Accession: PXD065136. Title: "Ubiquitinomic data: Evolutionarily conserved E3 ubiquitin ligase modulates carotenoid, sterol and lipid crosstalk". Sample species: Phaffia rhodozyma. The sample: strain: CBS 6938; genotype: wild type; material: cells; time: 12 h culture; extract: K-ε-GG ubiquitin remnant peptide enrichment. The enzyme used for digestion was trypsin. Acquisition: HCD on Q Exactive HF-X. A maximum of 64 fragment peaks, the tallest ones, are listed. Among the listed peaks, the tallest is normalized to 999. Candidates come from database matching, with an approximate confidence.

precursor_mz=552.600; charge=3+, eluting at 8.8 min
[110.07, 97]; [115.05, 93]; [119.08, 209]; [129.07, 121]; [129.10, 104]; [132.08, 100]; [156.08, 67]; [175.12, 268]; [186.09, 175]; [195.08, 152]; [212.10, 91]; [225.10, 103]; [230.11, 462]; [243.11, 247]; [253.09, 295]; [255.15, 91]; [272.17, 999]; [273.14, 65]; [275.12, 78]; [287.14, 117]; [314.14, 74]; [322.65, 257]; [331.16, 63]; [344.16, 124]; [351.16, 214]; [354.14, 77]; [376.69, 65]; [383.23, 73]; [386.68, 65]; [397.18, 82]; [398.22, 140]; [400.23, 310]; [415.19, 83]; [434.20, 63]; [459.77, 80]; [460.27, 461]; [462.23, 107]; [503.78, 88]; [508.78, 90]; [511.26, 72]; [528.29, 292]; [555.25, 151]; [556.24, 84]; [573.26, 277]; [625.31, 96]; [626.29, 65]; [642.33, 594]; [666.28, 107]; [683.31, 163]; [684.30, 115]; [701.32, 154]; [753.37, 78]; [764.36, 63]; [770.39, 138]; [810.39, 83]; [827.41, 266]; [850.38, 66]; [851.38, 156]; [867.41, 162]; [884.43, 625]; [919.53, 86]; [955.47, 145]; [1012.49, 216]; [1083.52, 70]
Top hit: TQTGGQAGAGGQNQQPR (prob. 0.99)
Modifications: none
Calculated mass: 1654.7772 Da
Explained intensity: 64%
Cleavages seen: 13 of 16
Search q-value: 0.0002
Taxon: Phaffia rhodozyma
Precursor neutral mass: 1654.778 Da
Residues the ladder does not order: T1-Q2, G4-Q6
Peak assignments:
y2 272.17
y8 884.43
y5 642.33
b2 230.11
y3 400.23
y4 528.29
b6 573.26
y1 175.12
y7 827.41
int. QN 243.11
y10 1012.49
int. GQ 186.09
b8-H2O 683.31
y8-NH3 867.41
b8 701.32
b6-H2O 555.25
y9 955.47
y6 770.39
int. QTGG 344.16
int. AG 129.07
int. QTG 287.14
y5-NH3 625.31
int. GG 115.05
y2-NH3 255.15
b2-H2O 212.10
y7-NH3 810.39
y6-NH3 753.37
int. GGQA 314.14
y4-NH3 511.26
y11 1083.52
b7-H2O 626.29
b3 331.16
y8-NH3²⁺ 434.20